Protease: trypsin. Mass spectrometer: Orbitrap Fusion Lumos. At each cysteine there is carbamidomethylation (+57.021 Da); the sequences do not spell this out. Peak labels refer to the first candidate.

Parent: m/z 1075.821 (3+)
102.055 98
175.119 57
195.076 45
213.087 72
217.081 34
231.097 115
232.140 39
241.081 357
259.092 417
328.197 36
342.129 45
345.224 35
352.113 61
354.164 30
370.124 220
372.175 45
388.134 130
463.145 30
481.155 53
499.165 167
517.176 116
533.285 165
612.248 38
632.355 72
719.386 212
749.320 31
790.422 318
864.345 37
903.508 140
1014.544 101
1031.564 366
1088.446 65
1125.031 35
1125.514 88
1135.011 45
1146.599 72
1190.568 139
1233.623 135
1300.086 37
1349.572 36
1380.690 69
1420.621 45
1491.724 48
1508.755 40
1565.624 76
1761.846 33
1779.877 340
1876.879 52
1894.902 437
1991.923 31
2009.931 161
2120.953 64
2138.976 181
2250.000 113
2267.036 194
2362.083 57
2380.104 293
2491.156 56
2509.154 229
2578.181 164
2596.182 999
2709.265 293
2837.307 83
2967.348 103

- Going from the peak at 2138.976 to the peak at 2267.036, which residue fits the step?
  The two peaks differ by 128.060; this matches glutamine (Q), residue mass 128.059.

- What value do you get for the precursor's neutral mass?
  3224.441 Da, from (m/z − 1.00728) × 3.

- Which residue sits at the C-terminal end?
  Arginine, symbol R.

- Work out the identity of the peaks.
  y1+ at 175.119, y2+ at 232.140, y3+ at 345.224, y5+ at 533.285, y6+ at 632.355, y7+ at 719.386, y8+ at 790.422, y9+ at 903.508, y10+ at 1031.564, y11+ at 1146.599, y12+ at 1233.623, y13+ at 1380.690, y14+ at 1508.755, y16+ at 1779.877, y17+ at 1894.902, y18+ at 2009.931, y19+ at 2138.976, y20+ at 2267.036, y21+ at 2380.104, y21++ at 1190.568, y22+ at 2509.154, y23+ at 2596.182, y24+ at 2709.265, y26+ at 2967.348, b2+ at 259.092, b3+ at 388.134, b4+ at 517.176, y3-NH3+ at 328.197, y10-NH3+ at 1014.544, y14-NH3+ at 1491.724, y17-H2O+ at 1876.879, y18-H2O+ at 1991.923, y19-H2O+ at 2120.953, y20-NH3+ at 2250.000, y20-NH3++ at 1125.514, y22-H2O+ at 2491.156, y23-H2O+ at 2578.181, b2-H2O+ at 241.081, b3-H2O+ at 370.124, b4-H2O+ at 499.165, b5-H2O+ at 612.248, a1+ at 102.055, a2+ at 231.097, int. SE at 217.081, int. EEI-H2O at 354.164, int. EEI at 372.175

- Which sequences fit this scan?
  {"EEEEISELQEDDRDQFSDQLASVGMLGR": "99%"}

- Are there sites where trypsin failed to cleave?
  1 in total, after R13.

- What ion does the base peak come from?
  m/z 2596.182 is identified as y23+, representing the last 23 residues (SELQEDDRDQFSDQLASVGMLGR), charge 1+.